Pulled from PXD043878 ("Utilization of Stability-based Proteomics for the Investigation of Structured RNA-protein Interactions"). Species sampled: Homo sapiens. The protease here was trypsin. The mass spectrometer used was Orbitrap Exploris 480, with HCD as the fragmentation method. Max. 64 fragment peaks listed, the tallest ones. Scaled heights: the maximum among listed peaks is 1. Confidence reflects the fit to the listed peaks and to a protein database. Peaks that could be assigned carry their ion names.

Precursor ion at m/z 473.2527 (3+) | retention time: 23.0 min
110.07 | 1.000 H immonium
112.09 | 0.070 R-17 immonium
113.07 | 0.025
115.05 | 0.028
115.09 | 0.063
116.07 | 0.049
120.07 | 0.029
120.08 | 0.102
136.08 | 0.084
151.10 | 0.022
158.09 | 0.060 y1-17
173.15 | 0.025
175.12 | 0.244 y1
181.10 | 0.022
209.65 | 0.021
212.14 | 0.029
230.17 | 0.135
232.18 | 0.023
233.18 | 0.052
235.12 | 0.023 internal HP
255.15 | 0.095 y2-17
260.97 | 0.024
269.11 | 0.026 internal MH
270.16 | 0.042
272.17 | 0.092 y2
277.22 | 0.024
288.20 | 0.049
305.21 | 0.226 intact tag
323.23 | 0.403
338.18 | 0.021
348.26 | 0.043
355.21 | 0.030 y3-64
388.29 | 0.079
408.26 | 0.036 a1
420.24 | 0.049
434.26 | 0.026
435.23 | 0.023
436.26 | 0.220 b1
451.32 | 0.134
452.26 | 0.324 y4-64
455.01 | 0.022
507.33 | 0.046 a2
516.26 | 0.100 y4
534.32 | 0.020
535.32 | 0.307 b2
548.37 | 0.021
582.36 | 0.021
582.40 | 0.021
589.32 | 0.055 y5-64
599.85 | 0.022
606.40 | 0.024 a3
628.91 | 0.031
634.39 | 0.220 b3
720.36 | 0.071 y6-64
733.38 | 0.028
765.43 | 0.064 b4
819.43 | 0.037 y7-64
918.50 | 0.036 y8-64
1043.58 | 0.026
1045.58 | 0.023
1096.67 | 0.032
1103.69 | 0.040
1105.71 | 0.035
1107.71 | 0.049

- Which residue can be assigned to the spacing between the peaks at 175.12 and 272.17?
  Observed 97.05, residue mass 97.05, matched to proline (P).

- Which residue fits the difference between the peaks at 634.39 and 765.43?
  A residue mass of 131.04, that of methionine (M), matches the observed gap of 131.04.

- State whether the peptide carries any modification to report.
  Yes. To report: a TMTpro tag on the N-terminus and oxidation on M7.

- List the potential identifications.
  {"[TMTpro]-MVVMHPM[Oxidation]PR": "99%"}

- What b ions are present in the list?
  b1, b2, b3 and b4.

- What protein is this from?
  Multifunctional protein CAD (CAD, P27708), residues 2179 to 2187.

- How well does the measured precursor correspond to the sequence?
  Error in ppm: -0.1 (calculated m/z 473.2528).